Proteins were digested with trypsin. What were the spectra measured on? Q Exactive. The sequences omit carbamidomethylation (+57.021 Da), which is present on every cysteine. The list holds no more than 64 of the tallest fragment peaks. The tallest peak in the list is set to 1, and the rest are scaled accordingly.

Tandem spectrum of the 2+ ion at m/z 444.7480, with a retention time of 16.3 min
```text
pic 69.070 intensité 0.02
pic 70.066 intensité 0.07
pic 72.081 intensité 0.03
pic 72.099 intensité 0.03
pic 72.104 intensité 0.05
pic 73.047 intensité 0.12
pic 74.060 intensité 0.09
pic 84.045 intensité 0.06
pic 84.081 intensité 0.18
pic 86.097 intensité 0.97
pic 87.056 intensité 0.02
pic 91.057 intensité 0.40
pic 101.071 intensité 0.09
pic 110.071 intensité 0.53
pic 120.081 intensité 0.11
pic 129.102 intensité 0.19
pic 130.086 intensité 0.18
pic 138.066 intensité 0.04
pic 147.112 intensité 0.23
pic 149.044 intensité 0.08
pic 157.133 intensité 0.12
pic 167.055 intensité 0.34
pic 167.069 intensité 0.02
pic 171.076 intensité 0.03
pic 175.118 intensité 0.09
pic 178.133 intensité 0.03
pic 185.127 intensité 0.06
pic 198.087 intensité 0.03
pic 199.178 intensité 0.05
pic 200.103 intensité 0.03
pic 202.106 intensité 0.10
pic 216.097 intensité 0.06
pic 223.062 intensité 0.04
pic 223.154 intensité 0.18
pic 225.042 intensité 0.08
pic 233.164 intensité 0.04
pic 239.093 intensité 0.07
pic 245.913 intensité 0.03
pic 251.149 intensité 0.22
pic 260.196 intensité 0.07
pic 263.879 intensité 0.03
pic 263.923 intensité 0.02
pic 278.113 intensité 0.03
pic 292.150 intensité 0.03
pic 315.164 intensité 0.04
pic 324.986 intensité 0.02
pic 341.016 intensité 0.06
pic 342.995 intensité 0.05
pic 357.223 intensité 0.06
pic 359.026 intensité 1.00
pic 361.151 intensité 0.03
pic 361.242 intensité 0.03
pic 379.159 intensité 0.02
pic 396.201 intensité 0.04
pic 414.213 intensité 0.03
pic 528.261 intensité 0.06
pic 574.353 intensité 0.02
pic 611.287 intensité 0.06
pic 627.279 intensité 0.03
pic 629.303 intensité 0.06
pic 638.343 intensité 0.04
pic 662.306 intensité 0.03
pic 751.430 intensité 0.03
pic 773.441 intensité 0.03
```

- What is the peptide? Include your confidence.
  1) HLYNTLK (prob. 99%)

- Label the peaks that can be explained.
  y1 147.112
y2 260.196
y3 361.242
y5 638.343
y6 751.430
b2 251.149
b3 414.213
b4 528.261
b5 629.303
y1-18 129.102
y1-17 130.086
b3-18 396.201
b5-18 611.287
a2 223.154
internal YNT-18 361.151
internal YNT 379.159
immonium T 74.060
immonium K-17 84.081
immonium L/I 86.097
immonium N 87.056
immonium H 110.071

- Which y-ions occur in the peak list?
  y1, y2, y3, y5 and y6.

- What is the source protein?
  Pyruvate:ferredoxin oxidoreductase delta subunit (PorD) (porD, A0A0K2G8I3), residues 82 to 88.